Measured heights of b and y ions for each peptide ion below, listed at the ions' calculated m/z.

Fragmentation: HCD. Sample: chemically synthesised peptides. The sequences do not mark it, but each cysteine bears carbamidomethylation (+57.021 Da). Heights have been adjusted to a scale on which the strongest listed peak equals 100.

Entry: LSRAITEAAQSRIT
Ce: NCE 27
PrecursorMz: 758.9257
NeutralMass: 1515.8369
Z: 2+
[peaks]
  201.123|4 "b2"
  233.150|5 "y2"
  357.224|23 "b3"
  428.262|5 "b4"
  476.283|8 "y4"
  541.346|4 "b5"
  564.804|4 "b11^2"
  642.855|100 "b12^2"
  658.868|9 "y12^2"
  675.378|8 "y6"
  699.397|73 "b13^2"
  746.416|48 "y7"
  771.436|38 "b7"
  842.473|9 "b8"
  875.458|12 "y8"
  913.510|12 "b9"
  976.506|23 "y9"
  1041.569|16 "b10"
  1089.590|11 "y10"
  1160.627|27 "y11"

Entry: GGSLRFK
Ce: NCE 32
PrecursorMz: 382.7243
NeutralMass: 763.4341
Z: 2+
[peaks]
  115.050|33 "b2"
  147.113|75 "y1"
  202.082|17 "b3"
  282.187|12 "y4^2"
  294.181|26 "y2"
  325.703|49 "y5^2"
  354.214|69 "y6^2"
  450.282|47 "y3"
  471.267|34 "b5"
  563.366|64 "y4"
  618.336|16 "b6"
  650.398|100 "y5"
  707.420|15 "y6"

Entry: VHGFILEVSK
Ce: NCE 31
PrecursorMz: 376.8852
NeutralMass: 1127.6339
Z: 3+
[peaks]
  147.113|51 "y1"
  234.145|100 "y2"
  237.135|60 "b2"
  294.156|58 "b3"
  333.213|38 "y3"
  441.224|70 "b4"
  462.256|54 "y4"
  491.771|71 "b9^2"
  554.309|55 "b5"
  575.340|19 "y5"
  667.393|5 "b6"

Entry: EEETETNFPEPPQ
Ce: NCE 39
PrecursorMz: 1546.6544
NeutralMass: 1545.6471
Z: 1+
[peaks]
  147.076|13 "y1"
  244.129|77 "y2"
  259.092|7 "b2"
  341.182|100 "y3"
  388.135|2 "b3"
  489.183|2 "b4"

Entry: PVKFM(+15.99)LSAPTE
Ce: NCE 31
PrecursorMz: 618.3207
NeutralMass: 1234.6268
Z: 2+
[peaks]
  148.060|33 "y1"
  197.128|14 "b2"
  249.108|24 "y2"
  325.223|9 "b3"
  346.161|100 "y3"
  417.198|11 "y4"
  445.744|5 "b8^2"
  472.292|4 "b4"
  494.270|9 "b9^2"
  504.230|2 "y5"
  544.794|5 "b10^2"
  617.314|2 "y6"
  619.327|6 "b5"
  732.411|10 "b6"
  819.443|9 "b7"
  890.480|47 "b8"
  1039.513|6 "y9"
  1088.581|5 "b10"
  1138.581|2 "y10"

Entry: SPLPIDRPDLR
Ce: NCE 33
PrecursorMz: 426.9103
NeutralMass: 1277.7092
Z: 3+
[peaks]
  175.119|11 "y1"
  185.092|24 "b2"
  288.203|100 "y2"
  298.176|4 "b3"
  328.696|12 "y5^2"
  386.209|3 "y6^2"
  442.751|6 "y7^2"
  491.277|85 "y8^2"
  500.283|4 "y4"
  547.819|18 "y9^2"
  596.346|5 "y10^2"

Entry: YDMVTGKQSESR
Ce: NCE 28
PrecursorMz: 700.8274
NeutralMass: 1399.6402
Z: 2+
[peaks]
  175.119|4 "y1"
  262.151|10 "y2"
  279.098|32 "b2"
  391.194|3 "y3"
  410.138|50 "b3"
  446.728|14 "y8^2"
  478.226|13 "y4"
  496.262|21 "y9^2"
  509.206|9 "b4"
  561.782|82 "y10^2"
  606.284|21 "y5"
  610.254|4 "b5"
  619.296|24 "y11^2"
  734.379|13 "y6"
  791.401|48 "y7"
  892.448|100 "y8"
  923.429|3 "b8"
  991.517|19 "y9"
  1122.557|7 "y10"
  1139.504|4 "b10"